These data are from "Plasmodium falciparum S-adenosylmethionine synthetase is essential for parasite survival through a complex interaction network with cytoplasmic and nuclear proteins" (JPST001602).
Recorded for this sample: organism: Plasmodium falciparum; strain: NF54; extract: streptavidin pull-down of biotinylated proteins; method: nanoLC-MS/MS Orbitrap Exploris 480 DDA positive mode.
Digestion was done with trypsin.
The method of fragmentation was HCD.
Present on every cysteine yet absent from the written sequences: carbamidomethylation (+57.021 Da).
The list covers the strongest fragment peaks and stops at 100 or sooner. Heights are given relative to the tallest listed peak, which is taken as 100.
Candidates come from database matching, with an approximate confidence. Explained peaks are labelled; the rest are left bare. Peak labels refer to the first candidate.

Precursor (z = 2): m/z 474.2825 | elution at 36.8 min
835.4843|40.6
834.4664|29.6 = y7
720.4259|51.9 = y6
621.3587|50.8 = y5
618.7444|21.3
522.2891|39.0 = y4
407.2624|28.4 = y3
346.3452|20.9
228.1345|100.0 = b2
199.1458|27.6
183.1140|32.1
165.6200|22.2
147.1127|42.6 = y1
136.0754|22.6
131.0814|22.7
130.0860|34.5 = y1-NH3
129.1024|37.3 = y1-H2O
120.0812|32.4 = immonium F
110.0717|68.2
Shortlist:
1. LNVVDFLK: very strong, 99%
Monoisotopic mass: 946.5488 Da
Error: +1.8 ppm
Intensity explained: 62%
Precursor neutral mass: 946.550 Da
Order taken from the database: F6-L7